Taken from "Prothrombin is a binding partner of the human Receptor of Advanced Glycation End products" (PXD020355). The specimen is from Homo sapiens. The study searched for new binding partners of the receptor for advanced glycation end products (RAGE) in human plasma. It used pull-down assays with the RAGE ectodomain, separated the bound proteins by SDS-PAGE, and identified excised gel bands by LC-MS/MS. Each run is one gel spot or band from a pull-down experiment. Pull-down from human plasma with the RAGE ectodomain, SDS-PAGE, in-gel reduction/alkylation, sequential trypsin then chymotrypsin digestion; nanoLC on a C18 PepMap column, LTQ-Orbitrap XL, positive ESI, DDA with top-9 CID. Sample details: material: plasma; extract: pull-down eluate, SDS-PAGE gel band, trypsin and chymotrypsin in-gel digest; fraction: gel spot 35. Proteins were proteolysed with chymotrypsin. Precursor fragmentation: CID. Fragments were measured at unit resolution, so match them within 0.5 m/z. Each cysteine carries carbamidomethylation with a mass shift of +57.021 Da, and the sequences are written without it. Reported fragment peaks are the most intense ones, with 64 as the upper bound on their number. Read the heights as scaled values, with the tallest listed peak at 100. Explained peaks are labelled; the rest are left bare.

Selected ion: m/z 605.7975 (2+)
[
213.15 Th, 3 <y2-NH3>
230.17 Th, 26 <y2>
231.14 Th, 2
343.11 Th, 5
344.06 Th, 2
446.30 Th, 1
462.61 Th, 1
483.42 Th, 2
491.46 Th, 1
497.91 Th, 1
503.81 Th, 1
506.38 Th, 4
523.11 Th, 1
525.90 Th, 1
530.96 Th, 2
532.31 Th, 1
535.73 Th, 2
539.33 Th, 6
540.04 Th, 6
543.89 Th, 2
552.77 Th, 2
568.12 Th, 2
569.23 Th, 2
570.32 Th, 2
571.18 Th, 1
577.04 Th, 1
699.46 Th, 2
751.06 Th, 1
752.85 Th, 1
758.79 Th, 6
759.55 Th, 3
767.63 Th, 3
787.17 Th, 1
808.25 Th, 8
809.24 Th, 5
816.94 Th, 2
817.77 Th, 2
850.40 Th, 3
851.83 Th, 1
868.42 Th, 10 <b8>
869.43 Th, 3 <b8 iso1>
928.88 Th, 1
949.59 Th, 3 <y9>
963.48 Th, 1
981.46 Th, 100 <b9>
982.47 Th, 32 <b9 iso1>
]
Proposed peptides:
- TCVVAHEALPN, high, 99%
Modified residues: only the fixed ones
Elemental formula: C51H83N15O17S
Matched intensity: 66%
Bond coverage: 3 of 10
Observed mass: 1209.580 Da
Termini: one end was not made by the enzyme
Order not shown by the fragments: T1-C2, V3-A8, P10-N11